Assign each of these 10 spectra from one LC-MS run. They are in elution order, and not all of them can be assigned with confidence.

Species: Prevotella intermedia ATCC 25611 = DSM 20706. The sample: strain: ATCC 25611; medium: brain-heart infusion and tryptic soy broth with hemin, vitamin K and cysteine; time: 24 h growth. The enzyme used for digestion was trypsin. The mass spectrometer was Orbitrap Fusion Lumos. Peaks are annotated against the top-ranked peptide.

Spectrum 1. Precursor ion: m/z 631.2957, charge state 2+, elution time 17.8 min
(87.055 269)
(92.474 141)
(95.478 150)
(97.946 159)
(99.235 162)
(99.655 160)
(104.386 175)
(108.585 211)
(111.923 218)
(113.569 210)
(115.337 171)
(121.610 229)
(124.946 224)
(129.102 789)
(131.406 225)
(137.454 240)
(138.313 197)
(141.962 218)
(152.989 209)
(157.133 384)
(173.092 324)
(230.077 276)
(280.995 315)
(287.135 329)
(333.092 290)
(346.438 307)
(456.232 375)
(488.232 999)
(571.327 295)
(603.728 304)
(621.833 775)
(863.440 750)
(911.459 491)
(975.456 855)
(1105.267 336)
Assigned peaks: {"975.456": "y8", "488.232": "y8++", "173.092": "b2", "287.135": "b3", "129.102": "y1-H2O", "911.459": "y8-CH4SO", "456.232": "y8-CH4SO++", "87.055": "imm N"}
First choice: TANPQQAEQM(ox)K
ID confidence: tentative
Precursor neutral mass: 1260.577 Da

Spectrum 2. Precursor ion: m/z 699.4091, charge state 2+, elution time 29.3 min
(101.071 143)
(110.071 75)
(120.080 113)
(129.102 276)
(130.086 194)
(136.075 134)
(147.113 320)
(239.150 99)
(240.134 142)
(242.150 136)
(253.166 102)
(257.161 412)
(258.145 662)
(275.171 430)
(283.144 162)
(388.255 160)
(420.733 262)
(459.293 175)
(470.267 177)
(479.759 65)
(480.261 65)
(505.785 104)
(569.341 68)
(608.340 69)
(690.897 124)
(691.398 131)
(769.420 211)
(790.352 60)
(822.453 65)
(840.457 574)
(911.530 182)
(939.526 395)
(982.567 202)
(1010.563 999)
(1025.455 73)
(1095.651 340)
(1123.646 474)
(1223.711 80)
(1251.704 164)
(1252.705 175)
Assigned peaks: {"147.113": "y1", "275.171": "y2", "388.255": "y3", "459.293": "y4", "479.759": "y9++", "569.341": "b5", "769.420": "b7", "840.457": "b8", "420.733": "b8++", "939.526": "b9", "470.267": "b9++", "1010.563": "b10", "505.785": "b10++", "1123.646": "b11", "1251.704": "b12", "129.102": "y1-H2O", "130.086": "y1-NH3", "257.161": "y2-H2O", "258.145": "y2-NH3", "253.166": "b2-NH3", "822.453": "b8-H2O", "911.530": "a9", "982.567": "a10", "1095.651": "a11", "1223.711": "a12", "690.897": "precursor-NH3++", "242.150": "IQ internal", "101.071": "imm Q", "480.261": "y9++ isotope", "691.398": "precursor-NH3++ isotope", "1252.705": "b12 isotope"}
First choice: IRVAEAEAVAIQK
ID confidence: confident
Error: -0.1 ppm
Share of listed intensity explained: 89%
Precursor neutral mass: 1396.804 Da

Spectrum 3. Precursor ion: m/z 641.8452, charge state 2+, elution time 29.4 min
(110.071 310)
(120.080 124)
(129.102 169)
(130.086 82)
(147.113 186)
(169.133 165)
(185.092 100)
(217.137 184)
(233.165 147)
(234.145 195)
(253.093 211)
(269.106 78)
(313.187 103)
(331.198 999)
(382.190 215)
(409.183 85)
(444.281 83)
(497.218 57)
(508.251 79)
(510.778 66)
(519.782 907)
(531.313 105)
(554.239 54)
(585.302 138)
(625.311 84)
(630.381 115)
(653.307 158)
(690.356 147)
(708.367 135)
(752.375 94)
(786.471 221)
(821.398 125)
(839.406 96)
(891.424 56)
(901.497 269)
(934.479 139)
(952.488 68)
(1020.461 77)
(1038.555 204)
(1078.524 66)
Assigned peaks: {"147.113": "y1", "234.145": "y2", "331.198": "y3", "444.281": "y4", "531.313": "y5", "630.381": "y6", "786.471": "y8", "901.497": "y9", "1038.555": "y10", "519.782": "y10++", "585.302": "y11++", "382.190": "b3", "497.218": "b4", "554.239": "b5", "653.307": "b6", "752.375": "b7", "839.406": "b8", "952.488": "b9", "129.102": "y1-H2O", "130.086": "y1-NH3", "313.187": "y3-H2O", "510.778": "y10-H2O++", "821.398": "b8-H2O", "934.479": "b9-H2O", "217.137": "a2", "625.311": "a6", "185.092": "PS internal", "253.093": "HD internal", "269.106": "MH internal", "409.183": "HDGV internal", "110.071": "imm H"}
First choice: LMHDGVVSLPSK
ID confidence: confident
Error: +0.6 ppm
Share of listed intensity explained: 86%
Precursor neutral mass: 1281.676 Da

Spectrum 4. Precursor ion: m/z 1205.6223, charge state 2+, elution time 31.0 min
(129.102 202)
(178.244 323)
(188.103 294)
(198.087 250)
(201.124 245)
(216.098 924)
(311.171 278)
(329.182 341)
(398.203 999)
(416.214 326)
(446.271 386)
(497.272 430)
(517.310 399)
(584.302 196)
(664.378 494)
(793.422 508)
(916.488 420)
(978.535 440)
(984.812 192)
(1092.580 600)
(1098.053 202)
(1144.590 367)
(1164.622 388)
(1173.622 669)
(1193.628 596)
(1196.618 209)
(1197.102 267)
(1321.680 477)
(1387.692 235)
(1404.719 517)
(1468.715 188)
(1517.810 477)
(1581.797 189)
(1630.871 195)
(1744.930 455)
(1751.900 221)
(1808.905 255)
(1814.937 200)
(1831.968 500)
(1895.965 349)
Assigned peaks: {"446.271": "y4", "517.310": "y5", "664.378": "y6", "793.422": "y7", "978.535": "y9", "1092.580": "y10", "1193.628": "y11", "1321.680": "y12", "1468.715": "y13", "1581.797": "y14", "1751.900": "y16", "1895.965": "y18", "216.098": "b2", "329.182": "b3", "416.214": "b4", "129.102": "y1-H2O", "1404.719": "y13-CH4SO", "1517.810": "y14-CH4SO", "1744.930": "y17-CH4SO", "1831.968": "y18-CH4SO", "198.087": "b2-H2O", "311.171": "b3-H2O", "398.203": "b4-H2O", "497.272": "b5-H2O", "584.302": "b6-H2O", "188.103": "a2", "1173.622": "precursor-CH4SO++", "1196.618": "precursor-H2O++", "1197.102": "precursor-NH3++", "201.124": "LS internal"}
First choice: NTLSVSGGLLM(ox)QTNGKEFANGKK
ID confidence: confident
Error: -0.9 ppm
Share of listed intensity explained: 82%
Precursor neutral mass: 2409.230 Da

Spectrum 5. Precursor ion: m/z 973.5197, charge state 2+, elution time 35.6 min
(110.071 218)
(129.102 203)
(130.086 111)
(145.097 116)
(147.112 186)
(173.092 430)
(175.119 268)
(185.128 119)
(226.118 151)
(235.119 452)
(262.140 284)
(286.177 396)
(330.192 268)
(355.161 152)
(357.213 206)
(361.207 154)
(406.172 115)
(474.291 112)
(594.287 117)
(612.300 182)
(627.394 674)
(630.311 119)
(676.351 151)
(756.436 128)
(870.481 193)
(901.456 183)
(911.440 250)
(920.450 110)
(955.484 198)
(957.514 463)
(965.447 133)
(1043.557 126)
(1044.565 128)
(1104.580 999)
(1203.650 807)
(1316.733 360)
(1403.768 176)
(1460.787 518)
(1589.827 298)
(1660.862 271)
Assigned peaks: {"175.119": "y1", "627.394": "y5", "756.436": "y6", "870.481": "y7", "957.514": "y8", "1104.580": "y9", "1203.650": "y10", "1316.733": "y11", "1403.768": "y12", "1460.787": "y13", "1589.827": "y14", "1660.862": "y15", "173.092": "b2", "286.177": "b3", "357.213": "b4", "630.311": "b7", "612.300": "b7-H2O", "145.097": "a2", "185.128": "AI internal"}
First choice: TAIAEGSIVFSNEPINKR
ID confidence: confident
Error: -1.0 ppm
Share of listed intensity explained: 64%
Precursor neutral mass: 1945.025 Da

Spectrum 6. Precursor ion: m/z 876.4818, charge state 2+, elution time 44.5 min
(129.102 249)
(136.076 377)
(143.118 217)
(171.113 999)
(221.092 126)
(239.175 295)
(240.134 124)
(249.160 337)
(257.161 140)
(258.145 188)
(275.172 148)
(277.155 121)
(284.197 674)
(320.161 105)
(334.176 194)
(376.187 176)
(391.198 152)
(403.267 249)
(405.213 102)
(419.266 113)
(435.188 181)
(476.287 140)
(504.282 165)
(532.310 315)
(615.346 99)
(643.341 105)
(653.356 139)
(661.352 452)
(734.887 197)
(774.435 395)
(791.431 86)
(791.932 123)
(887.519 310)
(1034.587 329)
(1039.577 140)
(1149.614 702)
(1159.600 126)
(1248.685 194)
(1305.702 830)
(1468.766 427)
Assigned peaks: {"275.172": "y2", "403.267": "y3", "532.310": "y4", "661.352": "y5", "774.435": "y6", "887.519": "y7", "1034.587": "y8", "1149.614": "y9", "1248.685": "y10", "1305.702": "y11", "653.356": "y11++", "1468.766": "y12", "734.887": "y12++", "791.431": "y13++", "171.113": "b2", "284.197": "b3", "504.282": "b5", "129.102": "y1-H2O", "257.161": "y2-H2O", "258.145": "y2-NH3", "643.341": "y5-H2O", "143.118": "a2", "476.287": "a5", "221.092": "YG internal", "249.160": "LY-CO internal", "277.155": "LY internal", "320.161": "YGV internal", "334.176": "LYG internal", "376.187": "DFL internal", "405.213": "ALYG internal", "435.188": "YGVD internal", "136.076": "imm Y", "791.932": "y13++ isotope"}
First choice: VALYGVDFLIEEKQK
ID confidence: confident
Error: -0.9 ppm
Share of listed intensity explained: 90%
Precursor neutral mass: 1750.949 Da

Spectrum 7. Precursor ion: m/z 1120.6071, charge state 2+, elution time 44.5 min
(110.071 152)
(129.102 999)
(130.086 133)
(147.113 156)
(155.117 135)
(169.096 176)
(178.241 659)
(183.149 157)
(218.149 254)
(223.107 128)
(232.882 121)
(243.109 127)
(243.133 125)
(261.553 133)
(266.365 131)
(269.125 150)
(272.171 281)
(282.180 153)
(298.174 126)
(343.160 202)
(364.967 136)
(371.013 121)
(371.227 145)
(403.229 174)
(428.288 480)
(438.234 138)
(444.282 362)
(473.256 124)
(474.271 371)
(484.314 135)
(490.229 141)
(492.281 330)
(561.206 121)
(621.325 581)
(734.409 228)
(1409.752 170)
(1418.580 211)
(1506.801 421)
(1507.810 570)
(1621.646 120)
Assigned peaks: {"147.113": "y1", "444.282": "y4", "1409.752": "y13", "1506.801": "y14", "492.281": "b4", "621.325": "b5", "734.409": "b6", "129.102": "y1-H2O", "130.086": "y1-NH3", "474.271": "b4-H2O", "223.107": "a2", "298.174": "IPS internal", "343.160": "PSGT internal", "371.227": "KLE internal", "484.314": "KLEI internal", "1507.810": "y14 isotope"}
First choice: SYKLEIPSGTIYLETTPTVK
ID confidence: fairly confident
Error: +0.4 ppm
Share of listed intensity explained: 53%
Precursor neutral mass: 2239.200 Da

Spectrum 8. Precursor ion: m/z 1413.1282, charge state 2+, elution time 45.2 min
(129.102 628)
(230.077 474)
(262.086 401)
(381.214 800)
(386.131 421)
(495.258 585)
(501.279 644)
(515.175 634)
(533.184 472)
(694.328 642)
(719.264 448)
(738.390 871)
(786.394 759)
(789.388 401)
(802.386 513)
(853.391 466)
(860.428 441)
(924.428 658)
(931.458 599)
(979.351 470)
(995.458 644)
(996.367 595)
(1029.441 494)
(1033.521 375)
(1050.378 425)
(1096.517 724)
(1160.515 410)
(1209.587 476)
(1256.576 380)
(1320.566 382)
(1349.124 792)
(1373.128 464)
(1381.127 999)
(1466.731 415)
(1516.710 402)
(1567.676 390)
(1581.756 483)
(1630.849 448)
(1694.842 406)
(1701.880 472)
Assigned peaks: {"381.214": "y3", "495.258": "y4", "1160.515": "y10", "230.077": "b2", "533.184": "b5", "719.264": "b6", "996.367": "b8", "129.102": "y1-H2O", "853.391": "y7-CH4SO", "924.428": "y8-CH4SO", "995.458": "y9-CH4SO", "1096.517": "y10-CH4SO", "1209.587": "y11-CH4SO", "1256.576": "y11-NH3", "1466.731": "y13-CH4SO", "1581.756": "y14-CH4SO", "1694.842": "y15-CH4SO", "386.131": "b4-H2O", "515.175": "b5-H2O", "979.351": "b8-NH3", "1050.378": "b9-NH3", "1381.127": "precursor-CH4SO++"}
First choice: DNSSEWNYALDKELTAAM(ox)M(ox)QNYAK
ID confidence: fairly confident
Error: +3.5 ppm
Share of listed intensity explained: 56%
Precursor neutral mass: 2824.242 Da

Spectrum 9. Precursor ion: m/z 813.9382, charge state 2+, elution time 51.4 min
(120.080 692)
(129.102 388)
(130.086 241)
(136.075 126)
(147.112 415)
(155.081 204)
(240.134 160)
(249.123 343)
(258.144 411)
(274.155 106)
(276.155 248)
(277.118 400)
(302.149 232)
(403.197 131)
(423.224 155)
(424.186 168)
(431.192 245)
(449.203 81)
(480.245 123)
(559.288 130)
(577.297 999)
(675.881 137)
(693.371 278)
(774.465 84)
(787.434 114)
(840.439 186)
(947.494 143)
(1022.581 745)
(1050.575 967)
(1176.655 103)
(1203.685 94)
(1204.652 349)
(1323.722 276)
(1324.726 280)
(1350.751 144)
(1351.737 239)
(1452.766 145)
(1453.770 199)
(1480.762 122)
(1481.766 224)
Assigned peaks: {"147.112": "y1", "276.155": "y2", "423.224": "y3", "480.245": "y4", "577.297": "y5", "787.434": "y7", "1203.685": "y10", "1350.751": "y11", "675.881": "y11++", "277.118": "b2", "424.186": "b3", "693.371": "b5", "840.439": "b6", "1050.575": "b8", "1204.652": "b10", "1480.762": "b12", "129.102": "y1-H2O", "130.086": "y1-NH3", "258.144": "y2-H2O", "559.288": "y5-H2O", "249.123": "a2", "1022.581": "a8", "1176.655": "a10", "1452.766": "a12", "155.081": "PG internal", "302.149": "PGF internal", "431.192": "PGFE internal", "120.080": "imm F", "1453.770": "a12 isotope"}
First choice: FEFLRFPLPGFEK
ID confidence: confident
Error: +0.8 ppm
Share of listed intensity explained: 83%
Precursor neutral mass: 1625.862 Da

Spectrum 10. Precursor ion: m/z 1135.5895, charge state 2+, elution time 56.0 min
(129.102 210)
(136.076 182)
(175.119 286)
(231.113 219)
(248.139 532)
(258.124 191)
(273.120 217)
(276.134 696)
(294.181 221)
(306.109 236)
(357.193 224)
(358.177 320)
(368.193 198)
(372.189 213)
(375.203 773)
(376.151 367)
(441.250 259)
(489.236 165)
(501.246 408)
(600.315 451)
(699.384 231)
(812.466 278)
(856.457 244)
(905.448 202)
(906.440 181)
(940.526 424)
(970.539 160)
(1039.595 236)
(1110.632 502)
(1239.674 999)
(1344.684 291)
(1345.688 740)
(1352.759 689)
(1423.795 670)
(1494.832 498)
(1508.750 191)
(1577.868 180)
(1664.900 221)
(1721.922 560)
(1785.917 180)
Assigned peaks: {"175.119": "y1", "501.246": "y3", "600.315": "y4", "699.384": "y5", "812.466": "y6", "940.526": "y7", "1039.595": "y8", "1110.632": "y9", "1239.674": "y10", "1352.759": "y11", "1423.795": "y12", "1494.832": "y13", "1785.917": "y16", "372.189": "b4", "1577.868": "y14-CH4SO", "1664.900": "y15-CH4SO", "1721.922": "y16-CH4SO", "273.120": "TNG internal", "136.076": "imm Y"}
First choice: VTNGLGSM(ox)AAIEAVQLVVYYR
ID confidence: fairly confident
Error: -5.8 ppm
Share of listed intensity explained: 53%
Precursor neutral mass: 2269.164 Da